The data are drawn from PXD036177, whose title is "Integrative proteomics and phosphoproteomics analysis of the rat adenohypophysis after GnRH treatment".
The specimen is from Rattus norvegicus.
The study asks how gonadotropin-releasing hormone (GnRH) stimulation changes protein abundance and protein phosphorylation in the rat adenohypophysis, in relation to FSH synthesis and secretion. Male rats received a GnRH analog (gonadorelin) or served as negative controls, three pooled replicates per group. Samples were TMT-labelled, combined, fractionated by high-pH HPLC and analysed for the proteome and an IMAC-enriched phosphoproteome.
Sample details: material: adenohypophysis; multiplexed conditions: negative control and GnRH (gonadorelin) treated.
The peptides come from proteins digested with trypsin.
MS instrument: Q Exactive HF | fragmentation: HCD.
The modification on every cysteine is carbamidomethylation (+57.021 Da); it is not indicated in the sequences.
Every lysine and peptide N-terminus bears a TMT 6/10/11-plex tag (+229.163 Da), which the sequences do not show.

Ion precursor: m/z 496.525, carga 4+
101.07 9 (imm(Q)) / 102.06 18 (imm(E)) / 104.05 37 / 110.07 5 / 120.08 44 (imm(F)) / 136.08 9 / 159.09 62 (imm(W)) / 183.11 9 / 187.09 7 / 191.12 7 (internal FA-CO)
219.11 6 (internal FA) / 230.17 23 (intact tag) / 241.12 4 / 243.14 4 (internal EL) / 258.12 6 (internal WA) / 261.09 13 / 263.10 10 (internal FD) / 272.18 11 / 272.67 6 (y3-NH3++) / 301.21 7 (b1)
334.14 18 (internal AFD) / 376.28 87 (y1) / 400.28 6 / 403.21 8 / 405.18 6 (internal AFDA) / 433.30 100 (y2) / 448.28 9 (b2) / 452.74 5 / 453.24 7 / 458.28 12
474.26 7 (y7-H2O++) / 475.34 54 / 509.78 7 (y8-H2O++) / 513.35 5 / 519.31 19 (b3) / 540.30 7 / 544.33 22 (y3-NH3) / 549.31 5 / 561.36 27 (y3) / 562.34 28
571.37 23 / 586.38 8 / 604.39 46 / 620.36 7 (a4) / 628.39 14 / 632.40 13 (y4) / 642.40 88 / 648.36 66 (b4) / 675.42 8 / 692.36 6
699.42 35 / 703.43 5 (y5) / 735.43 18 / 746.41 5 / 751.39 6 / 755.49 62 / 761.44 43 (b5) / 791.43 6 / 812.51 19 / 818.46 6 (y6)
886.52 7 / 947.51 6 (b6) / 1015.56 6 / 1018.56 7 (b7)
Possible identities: {"AFAELWAFDAAQGK": "99%"}
Modified residues: only the fixed ones
Monoisotopic mass: 1982.0667 Da
Share of listed intensity explained: 53%
Bonds covered: 13 of 13
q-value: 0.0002
Protein's organism: Rattus norvegicus
Measured neutral mass: 1982.071 Da
Probable co-eluting peptide: AVLDALLEGK (3+), giving b2 400.28, y3 562.34, b4 628.39, y4 675.42, b5 699.42, b6 812.51